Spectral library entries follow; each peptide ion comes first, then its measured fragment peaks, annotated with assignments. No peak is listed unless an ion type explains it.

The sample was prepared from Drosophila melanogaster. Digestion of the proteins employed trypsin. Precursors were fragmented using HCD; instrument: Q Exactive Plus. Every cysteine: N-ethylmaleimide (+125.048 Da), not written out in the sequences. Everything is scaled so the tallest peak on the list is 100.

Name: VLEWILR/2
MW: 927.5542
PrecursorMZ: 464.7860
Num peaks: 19
72.082 85 imm(V)
86.097 92 imm(L/I)
102.056 4 imm(E)
159.092 3 imm(W)
175.119 20 y1
185.165 100 a2
213.160 43 b2
215.139 6 LE-CO internal
243.134 6 LE internal
288.203 10 y2
342.203 5 b3
401.287 11 y3
411.202 4 LEW-H2O internal
415.251 3 y6++
429.213 3 LEW internal
587.367 42 y4
698.399 5 y5-H2O
716.410 90 y5
829.494 17 y6
Chance of being right: 0.99

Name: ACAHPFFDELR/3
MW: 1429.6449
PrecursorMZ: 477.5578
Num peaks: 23
102.056 6 imm(E)
110.072 60 imm(H)
120.081 51 imm(F)
175.119 18 y1
181.109 12 AH-CO internal
209.104 56 AH internal
217.134 9 PF-CO internal
245.129 6 PF internal
272.107 39 a2
288.203 24 y2
300.102 9 b2
417.246 18 y3
437.161 28 CAH internal
462.236 16 y7++
508.198 6 b4
521.759 10 y8-H2O++
530.763 12 y8++
532.273 20 y4
566.286 6 y9++
679.342 24 y5
680.308 30 y10++
826.408 12 y6
923.463 100 y7
Chance of being right: 0.99

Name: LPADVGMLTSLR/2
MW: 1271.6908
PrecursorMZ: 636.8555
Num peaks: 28
141.102 12 PA-CO internal
169.097 19 PA internal
173.129 7 SL-CO internal
175.119 13 y1
183.113 4 SL-H2O internal
183.149 27 a2
187.144 6 LT-CO internal
189.069 4 GM internal
201.123 6 SL internal
211.144 28 b2
215.139 5 LT internal
282.182 11 b3
284.124 31 PAD internal
375.236 6 y3
383.193 21 PADV internal
397.209 23 b4
468.283 13 a5
476.283 12 y4
496.278 10 b5
571.306 5 y11-H2O++
580.311 100 y11++
589.367 14 y5
720.409 11 y6
777.429 77 y7
876.497 24 y8
991.525 33 y9
1062.562 46 y10
1159.615 9 y11
Chance of being right: 0.99

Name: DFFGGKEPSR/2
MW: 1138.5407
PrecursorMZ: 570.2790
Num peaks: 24
84.045 4 imm(E-H2O)
84.081 8 imm(K-NH3)
102.055 3 imm(E)
120.081 49 imm(F)
175.119 10 y1
186.124 5 GK internal
205.097 4 FG internal
235.108 65 a2
263.103 52 b2
337.185 5 y6++
359.204 30 y3
365.696 26 y7++
410.171 5 b3
439.230 100 y8++
467.193 4 b4
488.247 16 y4
512.765 32 y9++
561.272 10 p-H2O++
561.769 11 p-NH3++
616.342 6 y5
673.363 18 y6
730.385 70 y7
781.352 7 b7
877.453 32 y8
Chance of being right: 0.99

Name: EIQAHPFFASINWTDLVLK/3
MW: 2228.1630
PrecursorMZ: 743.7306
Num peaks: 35
159.092 32 imm(W)
173.129 16 SI-CO internal
200.140 48 IN-CO internal
201.124 10 SI internal
215.139 37 a2
225.124 9 b2-H2O
228.135 48 IN internal
243.134 13 b2
260.197 21 y2
353.183 9 b3-H2O
359.265 9 y3
429.238 9 y7-NH3++
472.350 12 y4
555.773 10 b10-H2O++
561.279 13 b5-H2O
579.289 21 b5
587.377 18 y5
688.424 64 y6
738.054 14 p-NH3+++
805.399 20 b7-H2O
874.505 63 y7
952.467 20 b8-H2O
970.471 12 b8
971.472 13 b8 13C
971.518 12 y8-NH3
988.547 100 y8
1023.501 14 b9-H2O
1041.515 20 b9
1101.638 9 y9
1110.537 56 b10-H2O
1128.548 39 b10
1188.662 12 y10
1223.619 11 b11-H2O
1241.636 9 b11
1355.677 14 b12
Chance of being right: 0.99

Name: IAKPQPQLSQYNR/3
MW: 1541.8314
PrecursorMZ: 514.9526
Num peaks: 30
136.076 24 imm(Y)
157.134 30 a2
175.119 17 y1
185.128 34 b2
197.129 11 b4-NH3++
198.124 9 PQ-CO internal
200.140 14 AK internal
201.124 16 LS internal
226.119 61 PQ internal
339.203 8 PQL internal
373.714 9 b7-NH3++
382.228 21 b7++
452.227 31 y3
494.747 10 y8-NH3++
503.260 24 y8++
538.336 28 b5
580.285 33 y4
607.304 10 y10-NH3++
615.815 28 y10++
667.316 100 y5
679.863 37 y11++
706.868 9 y12-NH3++
707.370 11 y12-NH3++ 13C
715.381 36 y12++
763.446 24 b7
780.401 70 y6
908.459 9 y7
988.487 8 y8-NH3
1005.512 32 y8
1230.625 9 y10
Chance of being right: 0.99